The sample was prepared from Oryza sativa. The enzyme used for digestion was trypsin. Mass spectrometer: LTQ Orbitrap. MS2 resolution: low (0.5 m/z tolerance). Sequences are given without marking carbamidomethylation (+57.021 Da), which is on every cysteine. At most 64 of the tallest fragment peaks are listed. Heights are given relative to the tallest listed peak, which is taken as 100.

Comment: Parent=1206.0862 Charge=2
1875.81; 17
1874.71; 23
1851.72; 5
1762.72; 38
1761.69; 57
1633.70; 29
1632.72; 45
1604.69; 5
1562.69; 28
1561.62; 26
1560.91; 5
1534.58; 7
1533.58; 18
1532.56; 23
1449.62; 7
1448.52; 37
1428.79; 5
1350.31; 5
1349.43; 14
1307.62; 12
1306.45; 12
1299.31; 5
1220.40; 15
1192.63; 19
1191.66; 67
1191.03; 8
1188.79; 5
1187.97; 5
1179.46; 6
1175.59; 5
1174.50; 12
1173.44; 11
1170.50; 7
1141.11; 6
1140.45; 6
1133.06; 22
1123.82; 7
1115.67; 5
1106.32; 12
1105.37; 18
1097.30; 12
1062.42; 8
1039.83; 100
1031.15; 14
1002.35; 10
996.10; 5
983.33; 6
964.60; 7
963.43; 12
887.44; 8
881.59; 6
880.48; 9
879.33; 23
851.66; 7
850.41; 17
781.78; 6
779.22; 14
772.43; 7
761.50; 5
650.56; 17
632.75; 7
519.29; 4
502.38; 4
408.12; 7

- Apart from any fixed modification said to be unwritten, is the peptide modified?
  None.

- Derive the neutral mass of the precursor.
  Take the m/z, subtract 1.00728, multiply what remains by 2, and you get 2410.158 Da.

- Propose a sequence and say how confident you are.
  MSDLIYRPEDEVLAELENFK
Conf.: firm
Other candidates: -

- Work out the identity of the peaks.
  1039.83 is y17^2; 1191.66 is y10; 1761.69 is b15; 1632.72 is b14; 1762.72 is b15 isotope; 1448.52 is b12; 1633.70 is b14 isotope; 1562.69 is b13 isotope; 1561.62 is b13; 1532.56 is y13; 879.33 is b7; 1874.71 is b16; 1133.06 is b19^2; 1192.63 is y10 isotope; 1105.37 is b9; 1533.58 is y13 isotope; 850.41 is y7; 1875.81 is b16 isotope; 1220.40 is b10; 779.22 is y6; 1349.43 is b11; 1306.45 is y11; 1307.62 is y11 isotope; 1106.32 is b9 isotope; 1174.50 is y10-NH3; 963.43 is y8; 1097.30 is y18^2; 1173.44 is y10-H2O; 1002.35 is b17^2; 880.48 is b7 isotope; 1062.42 is y9; 964.60 is y8 isotope; 408.12 is y3; 1449.62 is b12 isotope; 1140.45 is y19^2; 983.33 is y16^2; 1604.69 is a14; 1175.59 is y10-NH3 isotope; 1350.31 is b11 isotope; 1851.72 is y15

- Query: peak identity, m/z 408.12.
  The annotation at m/z 408.12 is y3, which stands for the last 3 residues (NFK), charge 1+.

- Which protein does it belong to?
  Histone-binding protein RBBP4-like N-terminal domain-containing protein (OsJ_03210, B9EZ35), residues 433 to 452; it is shared, with other genes numbering 1.

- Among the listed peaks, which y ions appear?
  y3, y6, y7, y8, y9, y10, y11, y13, y15, y16, y17, y18 and y19.